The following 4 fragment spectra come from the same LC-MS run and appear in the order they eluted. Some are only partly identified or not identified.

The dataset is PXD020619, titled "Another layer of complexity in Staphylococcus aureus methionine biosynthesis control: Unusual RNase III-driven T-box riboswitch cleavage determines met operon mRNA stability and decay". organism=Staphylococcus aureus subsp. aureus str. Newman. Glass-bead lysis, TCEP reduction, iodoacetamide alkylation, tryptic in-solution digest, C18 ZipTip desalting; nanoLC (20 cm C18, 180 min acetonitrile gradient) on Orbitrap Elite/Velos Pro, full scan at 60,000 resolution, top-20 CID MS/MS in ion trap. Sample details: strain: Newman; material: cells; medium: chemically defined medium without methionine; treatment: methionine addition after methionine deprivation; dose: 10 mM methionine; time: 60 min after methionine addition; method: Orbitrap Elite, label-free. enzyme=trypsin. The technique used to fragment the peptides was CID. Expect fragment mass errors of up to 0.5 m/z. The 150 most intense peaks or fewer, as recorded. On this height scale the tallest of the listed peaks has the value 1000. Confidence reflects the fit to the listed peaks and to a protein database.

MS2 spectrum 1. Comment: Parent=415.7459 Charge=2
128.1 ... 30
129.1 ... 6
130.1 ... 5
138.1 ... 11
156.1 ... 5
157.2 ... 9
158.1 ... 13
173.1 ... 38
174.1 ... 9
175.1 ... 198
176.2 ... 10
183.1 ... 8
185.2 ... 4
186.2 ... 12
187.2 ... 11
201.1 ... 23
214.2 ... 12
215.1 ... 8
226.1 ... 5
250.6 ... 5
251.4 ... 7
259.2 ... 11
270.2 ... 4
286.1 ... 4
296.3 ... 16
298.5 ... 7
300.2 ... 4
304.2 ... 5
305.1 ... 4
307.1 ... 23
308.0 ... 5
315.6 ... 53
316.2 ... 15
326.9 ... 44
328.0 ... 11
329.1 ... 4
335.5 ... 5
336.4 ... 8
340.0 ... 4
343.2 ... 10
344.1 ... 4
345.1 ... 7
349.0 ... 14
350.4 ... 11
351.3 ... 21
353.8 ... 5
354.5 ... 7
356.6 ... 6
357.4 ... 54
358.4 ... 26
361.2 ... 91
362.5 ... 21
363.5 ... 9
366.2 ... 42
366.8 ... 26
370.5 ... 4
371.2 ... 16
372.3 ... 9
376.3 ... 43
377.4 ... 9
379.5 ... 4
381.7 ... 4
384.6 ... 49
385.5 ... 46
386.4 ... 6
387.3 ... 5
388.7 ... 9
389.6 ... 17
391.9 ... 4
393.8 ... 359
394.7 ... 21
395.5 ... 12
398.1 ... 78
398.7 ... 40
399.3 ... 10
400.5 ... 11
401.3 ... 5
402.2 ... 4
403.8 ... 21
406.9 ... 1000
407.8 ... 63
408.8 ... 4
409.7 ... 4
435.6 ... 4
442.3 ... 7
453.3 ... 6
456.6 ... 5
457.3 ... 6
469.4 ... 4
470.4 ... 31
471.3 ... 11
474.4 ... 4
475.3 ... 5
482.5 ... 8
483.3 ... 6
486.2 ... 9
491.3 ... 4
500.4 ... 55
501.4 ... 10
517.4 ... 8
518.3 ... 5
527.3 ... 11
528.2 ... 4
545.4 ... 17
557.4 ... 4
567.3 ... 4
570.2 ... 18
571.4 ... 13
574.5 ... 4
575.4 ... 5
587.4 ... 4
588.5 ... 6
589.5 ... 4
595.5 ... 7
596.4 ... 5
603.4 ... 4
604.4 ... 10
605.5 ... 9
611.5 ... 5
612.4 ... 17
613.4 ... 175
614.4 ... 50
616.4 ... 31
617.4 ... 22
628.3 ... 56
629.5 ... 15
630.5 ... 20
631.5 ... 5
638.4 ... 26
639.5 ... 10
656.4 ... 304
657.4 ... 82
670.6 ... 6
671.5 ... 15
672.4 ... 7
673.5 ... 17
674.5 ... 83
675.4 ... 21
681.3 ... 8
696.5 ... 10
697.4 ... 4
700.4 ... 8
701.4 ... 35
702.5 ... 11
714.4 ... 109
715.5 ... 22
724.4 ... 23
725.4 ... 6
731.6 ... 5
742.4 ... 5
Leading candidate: VTLRGER 0.90
Chemical formula: C34H63N13O11
Explained intensity: 50%
Annotation: y1 at 175.1, y3 at 361.2, y5 at 630.5, b2 at 201.1, b4 at 470.4, b6 at 656.4, y5-NH3 at 613.4, y6-NH3 at 714.4, b6-H2O at 638.4, a2 at 173.1, precursor-H2O^2+ at 406.9, b4 M+1 at 471.3, y5-NH3 M+1 at 614.4, y5 M+1 at 631.5, b6-H2O M+1 at 639.5, b6 M+1 at 657.4, y6-NH3 M+1 at 715.5

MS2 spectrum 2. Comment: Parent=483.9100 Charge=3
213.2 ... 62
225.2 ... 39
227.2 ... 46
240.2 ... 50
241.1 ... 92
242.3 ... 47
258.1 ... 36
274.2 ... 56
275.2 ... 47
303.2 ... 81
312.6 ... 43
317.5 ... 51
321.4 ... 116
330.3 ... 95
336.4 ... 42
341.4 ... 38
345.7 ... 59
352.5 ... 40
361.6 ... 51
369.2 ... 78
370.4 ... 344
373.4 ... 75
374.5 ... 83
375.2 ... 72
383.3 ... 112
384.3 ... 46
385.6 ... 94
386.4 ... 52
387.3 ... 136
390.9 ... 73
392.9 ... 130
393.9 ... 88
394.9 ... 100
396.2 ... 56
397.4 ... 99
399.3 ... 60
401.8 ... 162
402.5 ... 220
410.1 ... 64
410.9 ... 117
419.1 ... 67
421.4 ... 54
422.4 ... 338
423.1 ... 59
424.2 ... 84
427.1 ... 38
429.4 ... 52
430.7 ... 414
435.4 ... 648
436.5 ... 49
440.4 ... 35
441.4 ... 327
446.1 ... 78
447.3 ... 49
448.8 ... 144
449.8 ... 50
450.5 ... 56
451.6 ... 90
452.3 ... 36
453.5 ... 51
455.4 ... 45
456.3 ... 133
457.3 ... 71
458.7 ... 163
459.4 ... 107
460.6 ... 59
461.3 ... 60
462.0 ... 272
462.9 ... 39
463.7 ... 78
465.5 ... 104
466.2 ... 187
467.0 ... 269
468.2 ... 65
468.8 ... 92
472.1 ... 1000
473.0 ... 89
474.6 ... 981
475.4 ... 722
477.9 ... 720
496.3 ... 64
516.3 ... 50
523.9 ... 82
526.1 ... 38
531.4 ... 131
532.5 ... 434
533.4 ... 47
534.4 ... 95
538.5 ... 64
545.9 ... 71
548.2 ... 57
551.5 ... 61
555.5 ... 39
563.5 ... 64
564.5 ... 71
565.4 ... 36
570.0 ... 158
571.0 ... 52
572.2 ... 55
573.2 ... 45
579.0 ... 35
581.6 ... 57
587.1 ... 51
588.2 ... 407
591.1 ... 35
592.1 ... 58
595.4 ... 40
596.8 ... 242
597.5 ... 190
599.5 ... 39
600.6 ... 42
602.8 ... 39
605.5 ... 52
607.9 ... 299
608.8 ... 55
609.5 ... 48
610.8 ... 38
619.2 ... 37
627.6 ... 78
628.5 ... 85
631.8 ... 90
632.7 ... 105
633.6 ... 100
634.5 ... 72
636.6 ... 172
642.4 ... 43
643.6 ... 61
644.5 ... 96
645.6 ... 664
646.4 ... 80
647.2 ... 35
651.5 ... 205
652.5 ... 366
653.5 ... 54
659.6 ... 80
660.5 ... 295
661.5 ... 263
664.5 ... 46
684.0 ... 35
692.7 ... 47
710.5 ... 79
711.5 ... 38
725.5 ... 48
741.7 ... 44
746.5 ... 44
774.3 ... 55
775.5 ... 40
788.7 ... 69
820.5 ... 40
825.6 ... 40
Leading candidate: C(+57.02)PEFKEQEVRK 0.99
Chemical formula: C62H100N18O20S
Explained intensity: 24%
Annotation: y2 at 303.2, y3 at 402.5, y4 at 531.4, y5^2+ at 330.3, y6^2+ at 394.9, y8^2+ at 532.5, y9^2+ at 596.8, y10^2+ at 645.6, y10^3+ at 430.7, b2 at 258.1, b4 at 534.4, b10^2+ at 652.5, b10^3+ at 435.4, b3 or b6-H2O^2+ at 387.3, precursor-H2O^3+ at 477.9

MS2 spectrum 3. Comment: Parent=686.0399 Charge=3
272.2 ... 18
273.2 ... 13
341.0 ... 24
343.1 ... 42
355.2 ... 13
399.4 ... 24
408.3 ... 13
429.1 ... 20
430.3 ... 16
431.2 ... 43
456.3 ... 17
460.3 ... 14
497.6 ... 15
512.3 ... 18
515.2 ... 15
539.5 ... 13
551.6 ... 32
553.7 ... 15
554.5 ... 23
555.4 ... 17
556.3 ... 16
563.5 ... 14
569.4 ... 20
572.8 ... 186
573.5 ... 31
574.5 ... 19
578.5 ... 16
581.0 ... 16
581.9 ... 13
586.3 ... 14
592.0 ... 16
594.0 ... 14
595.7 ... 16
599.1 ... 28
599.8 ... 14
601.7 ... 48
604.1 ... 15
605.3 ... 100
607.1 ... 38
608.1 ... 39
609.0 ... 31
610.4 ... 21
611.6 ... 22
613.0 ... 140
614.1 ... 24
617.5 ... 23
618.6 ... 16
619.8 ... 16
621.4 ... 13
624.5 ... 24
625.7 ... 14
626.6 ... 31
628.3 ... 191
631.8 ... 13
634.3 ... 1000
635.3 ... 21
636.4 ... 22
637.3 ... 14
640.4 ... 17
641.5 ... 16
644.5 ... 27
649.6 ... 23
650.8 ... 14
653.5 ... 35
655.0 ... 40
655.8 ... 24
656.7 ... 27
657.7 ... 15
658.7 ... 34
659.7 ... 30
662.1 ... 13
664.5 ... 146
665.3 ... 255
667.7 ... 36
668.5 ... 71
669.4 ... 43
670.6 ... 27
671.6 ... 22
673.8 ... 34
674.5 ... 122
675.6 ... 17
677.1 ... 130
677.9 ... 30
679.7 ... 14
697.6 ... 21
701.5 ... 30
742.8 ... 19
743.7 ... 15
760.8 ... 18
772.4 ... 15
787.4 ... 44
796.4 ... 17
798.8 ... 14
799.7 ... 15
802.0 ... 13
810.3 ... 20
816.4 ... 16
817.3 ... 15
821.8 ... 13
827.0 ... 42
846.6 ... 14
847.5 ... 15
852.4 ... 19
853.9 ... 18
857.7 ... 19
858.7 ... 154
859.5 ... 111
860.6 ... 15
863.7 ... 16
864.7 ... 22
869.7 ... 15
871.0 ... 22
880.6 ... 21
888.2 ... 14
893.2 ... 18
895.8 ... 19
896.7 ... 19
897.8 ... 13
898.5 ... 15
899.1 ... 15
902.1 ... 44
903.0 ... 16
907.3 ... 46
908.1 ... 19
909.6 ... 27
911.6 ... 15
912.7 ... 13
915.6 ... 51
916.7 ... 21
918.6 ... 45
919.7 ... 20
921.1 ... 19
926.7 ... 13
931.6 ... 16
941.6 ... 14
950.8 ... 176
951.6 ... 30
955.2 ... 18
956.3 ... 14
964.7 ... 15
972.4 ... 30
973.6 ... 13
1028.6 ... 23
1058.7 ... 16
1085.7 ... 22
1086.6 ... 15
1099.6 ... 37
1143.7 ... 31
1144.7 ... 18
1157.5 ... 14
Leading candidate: none found

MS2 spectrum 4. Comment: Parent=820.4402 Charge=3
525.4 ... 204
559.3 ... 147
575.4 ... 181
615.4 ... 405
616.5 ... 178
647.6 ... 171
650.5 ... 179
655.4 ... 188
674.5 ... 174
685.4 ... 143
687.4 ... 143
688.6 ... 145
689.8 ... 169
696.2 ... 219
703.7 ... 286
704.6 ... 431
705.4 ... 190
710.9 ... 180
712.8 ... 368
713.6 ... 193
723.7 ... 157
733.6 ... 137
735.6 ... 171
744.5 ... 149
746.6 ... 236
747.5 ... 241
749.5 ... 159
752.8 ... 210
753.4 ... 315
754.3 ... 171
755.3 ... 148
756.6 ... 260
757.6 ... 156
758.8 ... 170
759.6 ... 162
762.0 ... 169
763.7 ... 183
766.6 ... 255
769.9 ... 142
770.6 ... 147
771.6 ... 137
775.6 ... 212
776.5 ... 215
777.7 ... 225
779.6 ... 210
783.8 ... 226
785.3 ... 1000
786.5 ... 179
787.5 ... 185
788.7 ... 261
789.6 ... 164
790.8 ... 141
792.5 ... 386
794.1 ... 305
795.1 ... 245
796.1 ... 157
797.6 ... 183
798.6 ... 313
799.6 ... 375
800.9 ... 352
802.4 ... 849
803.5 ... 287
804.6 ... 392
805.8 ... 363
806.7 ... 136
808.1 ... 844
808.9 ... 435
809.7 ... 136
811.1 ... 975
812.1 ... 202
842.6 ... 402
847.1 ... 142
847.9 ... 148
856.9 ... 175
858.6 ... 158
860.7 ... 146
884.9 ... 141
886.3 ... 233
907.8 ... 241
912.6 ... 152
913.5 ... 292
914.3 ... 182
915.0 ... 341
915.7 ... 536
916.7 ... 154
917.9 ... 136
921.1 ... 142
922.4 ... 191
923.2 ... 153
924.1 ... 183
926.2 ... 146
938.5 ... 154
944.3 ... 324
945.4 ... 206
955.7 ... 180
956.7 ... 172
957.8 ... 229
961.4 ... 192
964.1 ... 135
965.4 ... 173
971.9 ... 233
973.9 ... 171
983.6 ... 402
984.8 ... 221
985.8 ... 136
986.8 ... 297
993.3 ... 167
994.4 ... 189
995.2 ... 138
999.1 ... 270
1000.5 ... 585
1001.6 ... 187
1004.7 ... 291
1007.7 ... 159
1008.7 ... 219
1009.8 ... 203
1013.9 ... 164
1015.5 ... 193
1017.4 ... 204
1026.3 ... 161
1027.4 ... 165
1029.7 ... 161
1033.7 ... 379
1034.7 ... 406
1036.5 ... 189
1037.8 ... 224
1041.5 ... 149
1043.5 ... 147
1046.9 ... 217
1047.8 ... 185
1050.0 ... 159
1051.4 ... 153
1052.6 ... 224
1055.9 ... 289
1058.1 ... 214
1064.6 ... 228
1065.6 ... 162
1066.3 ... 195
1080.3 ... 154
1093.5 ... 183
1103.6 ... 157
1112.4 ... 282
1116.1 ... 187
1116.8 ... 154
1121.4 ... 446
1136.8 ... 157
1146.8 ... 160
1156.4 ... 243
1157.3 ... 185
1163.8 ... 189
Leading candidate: unidentified